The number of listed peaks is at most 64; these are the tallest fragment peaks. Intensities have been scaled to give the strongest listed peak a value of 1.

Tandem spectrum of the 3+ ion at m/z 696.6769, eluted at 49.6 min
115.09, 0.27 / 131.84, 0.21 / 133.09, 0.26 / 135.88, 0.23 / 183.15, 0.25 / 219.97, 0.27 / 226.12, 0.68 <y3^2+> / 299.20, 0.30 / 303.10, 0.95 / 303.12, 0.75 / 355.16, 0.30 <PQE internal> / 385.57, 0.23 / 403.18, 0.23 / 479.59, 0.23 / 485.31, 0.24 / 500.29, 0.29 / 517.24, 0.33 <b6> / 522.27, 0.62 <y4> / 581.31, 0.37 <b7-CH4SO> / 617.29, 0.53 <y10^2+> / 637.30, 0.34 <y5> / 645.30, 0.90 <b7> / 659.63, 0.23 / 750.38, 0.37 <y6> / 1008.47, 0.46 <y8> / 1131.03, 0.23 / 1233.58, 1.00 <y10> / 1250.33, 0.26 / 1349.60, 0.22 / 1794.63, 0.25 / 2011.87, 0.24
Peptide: AM(ox)AGLGQPLPQEELDAM(diox)IR (35%)

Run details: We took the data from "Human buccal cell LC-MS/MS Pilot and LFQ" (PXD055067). The sample material stems from Homo sapiens. The sample: material: buccal epithelial cells; clinical group: schizophrenia. enzyme=trypsin. Tandem mass spectra were obtained on Q Exactive HF-X by means of HCD fragmentation.